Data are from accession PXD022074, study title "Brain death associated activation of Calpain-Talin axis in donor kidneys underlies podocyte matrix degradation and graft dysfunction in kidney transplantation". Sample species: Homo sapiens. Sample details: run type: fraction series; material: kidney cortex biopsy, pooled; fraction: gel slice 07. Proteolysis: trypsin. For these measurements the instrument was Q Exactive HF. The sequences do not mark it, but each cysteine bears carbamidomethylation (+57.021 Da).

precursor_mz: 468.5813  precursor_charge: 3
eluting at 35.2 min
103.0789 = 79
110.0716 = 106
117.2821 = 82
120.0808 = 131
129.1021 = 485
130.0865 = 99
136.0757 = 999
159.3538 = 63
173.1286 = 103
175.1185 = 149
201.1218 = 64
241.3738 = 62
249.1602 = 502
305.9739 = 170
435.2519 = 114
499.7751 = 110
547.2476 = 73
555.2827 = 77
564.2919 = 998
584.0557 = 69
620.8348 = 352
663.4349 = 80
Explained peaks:
136.0757,immonium Y
175.1185,y1
249.1602,a2
435.2519,y8(2+)
499.7751,y9(2+)
555.2827,y10-H2O(2+)
564.2919,y10(2+)
620.8348,y11(2+)
Proposed sequence: YIEELERGPAAR
Reliability: 0.90
Mods: none
Calculated monoisotopic mass: 1402.7205 Da
Mass error: +1.1 ppm
Bond coverage: 5 of 11
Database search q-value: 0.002
Species: Homo sapiens